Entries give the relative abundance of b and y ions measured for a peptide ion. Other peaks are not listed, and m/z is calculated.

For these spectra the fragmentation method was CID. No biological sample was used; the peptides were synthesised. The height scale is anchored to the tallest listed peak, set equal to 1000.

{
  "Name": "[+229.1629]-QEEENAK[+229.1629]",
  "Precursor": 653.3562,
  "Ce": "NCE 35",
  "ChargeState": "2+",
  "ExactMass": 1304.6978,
  "peaks": {"358.229": [430, "b1"],"376.276": [550, "y1"],"410.224": [20, "y5(2+)"],"447.313": [300, "y2"],"474.745": [50, "y6(2+)"],"487.271": [680, "b2"],"561.356": [780, "y3"],"616.314": [720, "b3"],"690.398": [600, "y4"],"745.357": [550, "b4"],"819.441": [830, "y5"],"859.399": [430, "b5"],"930.437": [500, "b6"],"948.484": [1000, "y6"]}
}

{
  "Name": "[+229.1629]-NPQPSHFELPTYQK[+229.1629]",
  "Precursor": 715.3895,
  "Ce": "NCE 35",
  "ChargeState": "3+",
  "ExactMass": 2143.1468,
  "peaks": {"344.213": [25, "b1"],"376.276": [111, "y1"],"433.253": [111, "y5(2+)"],"445.738": [74, "b6(2+)"],"489.795": [49, "y6(2+)"],"504.334": [111, "y2"],"519.272": [161, "b7(2+)"],"569.324": [99, "b3"],"583.793": [531, "b8(2+)"],"627.850": [37, "y8(2+)"],"640.335": [1000, "b9(2+)"],"666.377": [25, "b4"],"667.398": [99, "y3"],"688.862": [86, "b10(2+)"],"696.380": [259, "y9(2+)"],"739.385": [37, "b11(2+)"],"753.409": [37, "b5"],"768.445": [62, "y4"],"788.422": [49, "y11(2+)"],"820.917": [49, "b12(2+)"],"865.498": [704, "y5"],"884.946": [99, "b13(2+)"],"890.468": [37, "b6"],"900.978": [25, "y13(2+)"],"978.582": [86, "y6"],"1107.625": [37, "y7"],"1166.579": [25, "b8"],"1254.693": [37, "y8"],"1279.663": [74, "b9"]}
}

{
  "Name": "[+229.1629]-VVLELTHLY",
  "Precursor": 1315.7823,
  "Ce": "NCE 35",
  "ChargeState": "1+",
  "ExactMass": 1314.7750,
  "peaks": {"428.307": [60, "b2"],"541.391": [90, "b3"],"670.434": [360, "b4"],"775.398": [20, "y6"],"783.518": [390, "b5"],"884.565": [580, "b6"],"888.483": [30, "y7"],"987.551": [40, "y8"],"1021.624": [610, "b7"],"1134.708": [1000, "b8"]}
}

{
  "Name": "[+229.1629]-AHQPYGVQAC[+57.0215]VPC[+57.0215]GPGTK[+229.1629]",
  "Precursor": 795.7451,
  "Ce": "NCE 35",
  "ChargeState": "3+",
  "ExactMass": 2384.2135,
  "peaks": {"376.276": [60, "y1"],"424.729": [10, "y6(2+)"],"438.266": [20, "b2"],"442.235": [30, "b6(2+)"],"473.255": [20, "y7(2+)"],"477.323": [30, "y2"],"491.769": [30, "b7(2+)"],"522.789": [40, "y8(2+)"],"534.345": [20, "y3"],"555.798": [100, "b8(2+)"],"566.325": [70, "b3"],"591.317": [220, "b9(2+)"],"602.804": [10, "y9(2+)"],"631.398": [140, "y4"],"638.323": [20, "y10(2+)"],"663.378": [20, "b4"],"688.419": [130, "y5"],"702.352": [20, "y11(2+)"],"720.866": [630, "b11(2+)"],"751.886": [20, "y12(2+)"],"769.393": [30, "b12(2+)"],"780.397": [30, "y13(2+)"],"826.441": [20, "b5"],"848.450": [40, "y6"],"849.408": [100, "b13(2+)"],"877.919": [110, "b14(2+)"],"883.462": [10, "b6"],"910.455": [50, "y15(2+)"],"945.503": [1000, "y7"],"954.956": [10, "b16(2+)"],"974.485": [10, "y16(2+)"],"982.531": [60, "b7"],"1005.480": [40, "b17(2+)"],"1043.014": [10, "y17(2+)"],"1044.571": [60, "y8"],"1110.589": [20, "b8"],"1181.626": [30, "b9"],"1204.602": [40, "y9"],"1275.639": [30, "y10"],"1341.657": [20, "b10"],"1440.726": [160, "b11"]}
}

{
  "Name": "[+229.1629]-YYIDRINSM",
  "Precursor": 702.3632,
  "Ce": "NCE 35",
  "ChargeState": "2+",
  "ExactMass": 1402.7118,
  "peaks": {"237.090": [20, "y2"],"393.234": [140, "b1"],"470.758": [180, "b5(2+)"],"506.250": [20, "y8(2+)"],"527.300": [20, "b6(2+)"],"556.297": [130, "b2"],"584.322": [90, "b7(2+)"],"620.318": [540, "y5"],"627.838": [150, "b8(2+)"],"669.381": [1000, "b3"],"735.345": [60, "y6"],"784.408": [500, "b4"],"848.429": [90, "y7"],"940.509": [10, "b5"],"1011.493": [250, "y8"],"1167.636": [10, "b7"]}
}

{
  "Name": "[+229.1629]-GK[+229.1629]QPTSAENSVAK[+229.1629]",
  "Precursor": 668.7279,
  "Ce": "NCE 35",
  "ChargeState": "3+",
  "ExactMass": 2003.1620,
  "peaks": {"273.694": [20, "y3(2+)"],"287.192": [20, "b1"],"317.210": [20, "y4(2+)"],"322.728": [40, "b2(2+)"],"374.232": [10, "y5(2+)"],"376.276": [310, "y1"],"386.758": [180, "b3(2+)"],"435.284": [50, "b4(2+)"],"438.753": [40, "y6(2+)"],"447.313": [770, "y2"],"474.272": [30, "y7(2+)"],"485.808": [360, "b5(2+)"],"517.788": [60, "y8(2+)"],"529.324": [350, "b6(2+)"],"546.381": [410, "y3"],"564.843": [230, "b7(2+)"],"568.311": [30, "y9(2+)"],"616.838": [170, "y10(2+)"],"629.364": [1000, "b8(2+)"],"633.413": [570, "y4"],"644.450": [180, "b2"],"680.867": [50, "y11(2+)"],"686.385": [630, "b9(2+)"],"729.901": [620, "b10(2+)"],"747.456": [410, "y5"],"772.508": [140, "b3"],"779.435": [510, "b11(2+)"],"814.954": [330, "b12(2+)"],"859.496": [100, "y12(2+)"],"869.561": [10, "b4"],"876.499": [170, "y6"],"947.536": [150, "y7"],"970.609": [70, "b5"],"1034.568": [130, "y8"],"1057.641": [20, "b6"],"1128.678": [30, "b7"],"1135.616": [30, "y9"],"1232.668": [110, "y10"],"1257.720": [30, "b8"],"1557.864": [10, "b11"]}
}

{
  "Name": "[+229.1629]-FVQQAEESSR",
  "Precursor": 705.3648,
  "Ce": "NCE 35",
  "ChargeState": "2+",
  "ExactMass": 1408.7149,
  "peaks": {"262.151": [40, "y2"],"349.183": [750, "y3"],"377.239": [650, "b1"],"476.307": [530, "b2"],"478.226": [710, "y4"],"604.366": [430, "b3"],"607.268": [100, "y5"],"678.305": [310, "y6"],"732.424": [480, "b4"],"803.461": [450, "b5"],"806.364": [240, "y7"],"932.504": [1000, "b6"],"934.422": [610, "y8"],"1033.491": [850, "y9"],"1061.547": [910, "b7"],"1148.578": [220, "b8"],"1235.611": [180, "b9"]}
}

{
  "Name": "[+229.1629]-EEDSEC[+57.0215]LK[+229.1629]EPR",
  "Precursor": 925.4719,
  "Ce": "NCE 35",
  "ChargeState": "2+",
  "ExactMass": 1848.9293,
  "peaks": {"272.172": [190, "y2"],"359.213": [120, "b1"],"401.214": [20, "y3"],"488.255": [190, "b2"],"516.297": [50, "y6(2+)"],"603.282": [1000, "b3"],"624.334": [600, "y8(2+)"],"681.848": [120, "y9(2+)"],"690.314": [70, "b4"],"725.368": [130, "b8(2+)"],"746.369": [200, "y10(2+)"],"758.472": [120, "y4"],"789.890": [310, "b9(2+)"],"819.357": [220, "b5"],"838.416": [200, "b10(2+)"],"871.556": [120, "y5"],"979.388": [90, "b6"],"1031.587": [280, "y6"],"1092.472": [110, "b7"],"1160.630": [50, "y7"],"1247.661": [910, "y8"],"1362.688": [140, "y9"],"1449.730": [130, "b8"],"1491.731": [100, "y10"],"1578.772": [570, "b9"],"1675.825": [70, "b10"]}
}

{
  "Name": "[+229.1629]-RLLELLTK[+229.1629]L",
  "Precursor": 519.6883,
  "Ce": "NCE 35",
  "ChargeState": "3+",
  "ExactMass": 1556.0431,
  "peaks": {"193.639": [41, "b1(2+)"],"250.181": [41, "b2(2+)"],"306.723": [108, "b3(2+)"],"371.245": [784, "b4(2+)"],"386.271": [41, "b1"],"427.787": [446, "b5(2+)"],"473.313": [14, "y6(2+)"],"484.329": [486, "b6(2+)"],"489.360": [473, "y2"],"499.355": [41, "b2"],"534.853": [270, "b7(2+)"],"590.407": [1000, "y3"],"612.439": [41, "b3"],"703.492": [419, "y4"],"713.482": [108, "b8(2+)"],"741.482": [135, "b4"],"816.576": [243, "y5"],"854.566": [176, "b5"],"945.618": [14, "y6"],"967.650": [68, "b6"],"1058.702": [27, "y7"],"1068.698": [27, "b7"]}
}

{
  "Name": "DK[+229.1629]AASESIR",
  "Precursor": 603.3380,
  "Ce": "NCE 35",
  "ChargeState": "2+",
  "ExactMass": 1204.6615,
  "peaks": {"175.119": [10, "y1"],"375.235": [60, "y3"],"473.292": [20, "b2"],"504.278": [10, "y4"],"544.329": [40, "b3"],"545.825": [1000, "y8(2+)"],"591.310": [20, "y5"],"615.366": [10, "b4"],"702.398": [10, "b5"],"733.384": [10, "y7"],"831.441": [60, "b6"],"918.473": [20, "b7"],"1031.557": [30, "b8"]}
}